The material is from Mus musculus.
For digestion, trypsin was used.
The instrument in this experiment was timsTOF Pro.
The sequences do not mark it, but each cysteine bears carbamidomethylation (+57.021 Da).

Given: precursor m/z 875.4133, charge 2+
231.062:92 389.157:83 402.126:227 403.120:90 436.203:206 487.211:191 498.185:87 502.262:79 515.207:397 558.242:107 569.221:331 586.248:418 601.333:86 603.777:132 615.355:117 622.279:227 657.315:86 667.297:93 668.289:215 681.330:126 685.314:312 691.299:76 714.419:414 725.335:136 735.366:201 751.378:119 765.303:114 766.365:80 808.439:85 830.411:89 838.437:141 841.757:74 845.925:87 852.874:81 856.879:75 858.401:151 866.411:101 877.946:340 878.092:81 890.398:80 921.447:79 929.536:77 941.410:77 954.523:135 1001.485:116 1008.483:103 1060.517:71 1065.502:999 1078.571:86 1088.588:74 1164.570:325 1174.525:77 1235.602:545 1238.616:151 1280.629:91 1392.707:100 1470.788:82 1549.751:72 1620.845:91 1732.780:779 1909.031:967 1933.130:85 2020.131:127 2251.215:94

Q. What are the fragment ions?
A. 1065.502 is y9, 1235.602 is y11, 586.248 is b6, 515.207 is b5, 569.221 is b6-17, 1164.570 is y10, 685.314 is b7, 402.126 is b4, 622.279 is y5, 668.289 is b7-17, 436.203 is y4, 735.366 is y6, 751.378 is y14-18^2+, 1008.483 is y8, 866.411 is p-18^2+, 667.297 is b7-18, 231.062 is b2, 498.185 is b5-17, 921.447 is y7

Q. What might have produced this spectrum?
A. DDGNIAVGSWLWSSDK
Confidence: 0.99